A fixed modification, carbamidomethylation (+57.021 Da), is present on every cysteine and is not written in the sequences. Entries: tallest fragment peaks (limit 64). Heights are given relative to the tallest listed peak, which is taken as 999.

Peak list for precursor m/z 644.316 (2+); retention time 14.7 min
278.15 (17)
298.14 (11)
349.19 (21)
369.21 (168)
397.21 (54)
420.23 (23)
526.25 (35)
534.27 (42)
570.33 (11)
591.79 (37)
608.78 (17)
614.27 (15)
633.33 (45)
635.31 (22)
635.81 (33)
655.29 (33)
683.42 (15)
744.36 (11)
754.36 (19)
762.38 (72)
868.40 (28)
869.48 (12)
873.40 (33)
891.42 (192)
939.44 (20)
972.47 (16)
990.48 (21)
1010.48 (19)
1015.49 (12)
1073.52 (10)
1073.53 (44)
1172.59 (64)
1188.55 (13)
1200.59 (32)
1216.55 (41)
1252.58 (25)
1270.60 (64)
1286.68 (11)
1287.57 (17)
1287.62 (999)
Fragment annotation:
278.15	y2+
298.14	b3+
349.19	y3+
369.21	a4+
397.21	b4+
420.23	y4+
526.25	b5+
534.27	y5+
633.33	y6+
635.31	precursor-H2O++
635.81	precursor-NH3++
655.29	b6+
744.36	y7-H2O+
754.36	b7+
762.38	y7+
868.40	b8+
873.40	y8-H2O+
891.42	y8+
939.44	b9+
972.47	y9-H2O+
990.48	y9+
1010.48	b10+
1073.53	y10+
1172.59	y11+
1287.62	precursor+
Candidates, best first:
  DVT(-h2o)VEEVNAAMK [85%]
  none of these [15%]
PTMs: dehydration on T3
Monoisotopic mass: 1286.6177 Da
Bonds covered: 10 of 11
Protein match: Glyceraldehyde-3-phosphate dehydrogenase (Amuc_1417, B2UKW7)
Species: Akkermansia muciniphila
Residues the ladder does not order: M11-K12

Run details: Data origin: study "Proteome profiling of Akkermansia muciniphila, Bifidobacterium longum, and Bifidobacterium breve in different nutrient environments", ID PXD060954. The specimen is from Akkermansia muciniphila ATCC BAA-835. Conditions of this sample: strain: ATCC BAA-835; treatment: monoculture; medium: BHI base medium; material: cell pellet; time: 24 h. The digestion used trypsin. The mass spectrometer was timsTOF Pro.